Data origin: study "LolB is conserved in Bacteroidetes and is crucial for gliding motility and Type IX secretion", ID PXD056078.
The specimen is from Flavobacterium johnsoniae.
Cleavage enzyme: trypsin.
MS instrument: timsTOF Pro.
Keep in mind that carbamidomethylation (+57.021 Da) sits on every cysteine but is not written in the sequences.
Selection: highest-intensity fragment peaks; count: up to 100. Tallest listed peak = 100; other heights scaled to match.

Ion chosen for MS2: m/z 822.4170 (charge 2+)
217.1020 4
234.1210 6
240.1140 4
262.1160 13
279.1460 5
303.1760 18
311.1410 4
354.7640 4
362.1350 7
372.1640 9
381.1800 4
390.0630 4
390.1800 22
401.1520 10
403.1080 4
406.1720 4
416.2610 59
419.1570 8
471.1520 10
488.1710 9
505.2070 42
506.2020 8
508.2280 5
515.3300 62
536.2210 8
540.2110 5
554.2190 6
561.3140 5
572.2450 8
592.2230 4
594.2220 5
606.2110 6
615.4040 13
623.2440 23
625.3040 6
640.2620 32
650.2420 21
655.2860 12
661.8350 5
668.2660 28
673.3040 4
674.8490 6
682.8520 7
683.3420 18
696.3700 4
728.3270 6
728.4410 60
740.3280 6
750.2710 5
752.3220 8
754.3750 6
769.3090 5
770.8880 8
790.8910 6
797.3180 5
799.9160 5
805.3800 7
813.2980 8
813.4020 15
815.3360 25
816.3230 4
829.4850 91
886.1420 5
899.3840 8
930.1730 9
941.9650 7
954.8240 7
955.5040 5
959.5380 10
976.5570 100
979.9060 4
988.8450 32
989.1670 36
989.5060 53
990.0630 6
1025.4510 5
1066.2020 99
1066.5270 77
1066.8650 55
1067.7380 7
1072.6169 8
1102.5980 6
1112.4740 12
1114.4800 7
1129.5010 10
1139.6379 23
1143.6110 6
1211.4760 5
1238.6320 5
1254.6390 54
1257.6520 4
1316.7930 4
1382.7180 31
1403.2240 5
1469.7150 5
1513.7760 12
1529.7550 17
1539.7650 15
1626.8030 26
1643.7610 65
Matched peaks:
303.1760	y2
416.2610	y3
515.3300	y4
728.4410	y6
829.4850	y7
976.5570	y8
1139.6379	y9
1254.6390	y10
1382.7180	y11
1529.7550	y12
262.1160	b2
390.1800	b3
505.2070	b4
668.2660	b5
815.3360	b6
1129.5010	b9
1469.7150	b12
959.5380	y8-NH3
561.3140	y9-H2O++
682.8520	y11-H2O++
683.3420	y11-NH3++
372.1640	b3-H2O
488.1710	b4-NH3
797.3180	b6-H2O
1112.4740	b9-NH3
234.1210	a2
813.4020	precursor-H2O++
311.1410	internal YF
Leading candidate: NFQDYFTNVVIQR, probability 99%
Precursor error: +5.5 ppm; Matched intensity: 46%; Bonds covered: 11 of 12; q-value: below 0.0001